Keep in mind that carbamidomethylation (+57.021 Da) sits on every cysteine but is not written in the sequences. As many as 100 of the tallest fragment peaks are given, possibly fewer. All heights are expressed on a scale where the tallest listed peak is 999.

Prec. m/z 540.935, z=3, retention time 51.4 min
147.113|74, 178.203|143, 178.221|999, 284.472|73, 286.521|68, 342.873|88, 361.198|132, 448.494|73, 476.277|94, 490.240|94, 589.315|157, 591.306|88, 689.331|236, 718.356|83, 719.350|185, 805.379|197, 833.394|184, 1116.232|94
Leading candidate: MK(+114.04)SLDVNQDSELK
How sure: 99%
Monoisotopic mass: 1619.7825 Da | Matched intensity: 28% | Protein: Protein S100-A13 (S100A13, Q99584) | Stretches of unproven order: M1-D5, S10-L12
Peak assignments: 147.113 [y_1+]; 476.277 [y_4+]; 591.306 [y_5+]; 689.331 [b_5+]; 719.350 [y_6+]; 833.394 [y_7+]

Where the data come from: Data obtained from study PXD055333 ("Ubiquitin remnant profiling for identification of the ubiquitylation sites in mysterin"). Organism(s): Homo sapiens. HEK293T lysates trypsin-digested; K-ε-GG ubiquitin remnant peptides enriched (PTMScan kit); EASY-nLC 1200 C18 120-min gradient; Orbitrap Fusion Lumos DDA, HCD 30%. Conditions of this sample: strain: HEK293T; material: cells; extract: K-ε-GG ubiquitin remnant peptide enrichment. The protease here was trypsin. Recorded with HCD fragmentation (instrument: Orbitrap Fusion Lumos).